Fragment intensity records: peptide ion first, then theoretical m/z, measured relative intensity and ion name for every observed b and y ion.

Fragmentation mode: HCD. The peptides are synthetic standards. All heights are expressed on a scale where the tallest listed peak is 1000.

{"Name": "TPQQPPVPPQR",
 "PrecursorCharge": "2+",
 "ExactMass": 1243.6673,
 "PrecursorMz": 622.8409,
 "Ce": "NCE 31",
 "peakList": [[175.119, 153, "y1"], [199.108, 108, "b2"], [298.679, 2, "y5^2"], [327.166, 123, "b3"], [347.206, 69, "y6^2"], [395.732, 201, "y7^2"], [400.230, 43, "y3"], [455.225, 367, "b4"], [497.283, 378, "y4"], [523.791, 8, "y9^2"], [552.278, 24, "b5"], [572.317, 85, "y10^2"], [596.352, 26, "y5"], [693.404, 148, "y6"], [748.399, 47, "b7"], [790.457, 1000, "y7"], [918.516, 165, "y8"], [942.504, 15, "b9"], [1046.574, 65, "y9"], [1143.627, 6, "y10"]]}

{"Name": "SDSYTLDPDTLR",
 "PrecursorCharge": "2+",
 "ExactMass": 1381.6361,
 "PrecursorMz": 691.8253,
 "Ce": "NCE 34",
 "peakList": [[175.119, 1000, "y1"], [203.066, 117, "b2"], [288.203, 47, "y2"], [290.098, 102, "b3"], [389.251, 85, "y3"], [601.330, 490, "y5"], [716.357, 83, "y6"], [829.441, 78, "y7"], [930.489, 110, "y8"], [994.400, 72, "b9"]]}

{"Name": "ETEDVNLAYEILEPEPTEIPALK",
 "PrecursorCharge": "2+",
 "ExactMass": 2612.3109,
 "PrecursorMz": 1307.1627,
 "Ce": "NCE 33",
 "peakList": [[147.113, 65, "y1"], [231.098, 66, "b2"], [260.197, 120, "y2"], [331.234, 87, "y3"], [428.287, 1000, "y4"], [475.167, 116, "b4"], [541.371, 164, "y5"], [574.235, 54, "b5"], [688.278, 84, "b6"], [868.514, 256, "y8"], [872.400, 53, "b8"], [1094.609, 704, "y10"], [1223.652, 174, "y11"], [1277.590, 58, "b11"], [1336.736, 176, "y12"], [1578.863, 71, "y14"], [1741.926, 72, "y15"]]}

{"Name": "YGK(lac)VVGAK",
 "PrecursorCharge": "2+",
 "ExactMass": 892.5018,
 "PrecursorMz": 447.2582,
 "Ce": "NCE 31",
 "peakList": [[147.113, 281, "y1"], [218.150, 80, "y2"], [221.092, 154, "b2"], [275.171, 442, "y3"], [337.216, 93, "y6^2"], [365.727, 48, "y7^2"], [374.240, 385, "y4"], [421.208, 379, "b3"], [473.308, 466, "y5"], [520.277, 69, "b4"], [619.345, 25, "b5"], [673.424, 337, "y6"], [676.366, 11, "b6"], [730.446, 1000, "y7"], [747.404, 19, "b7"]]}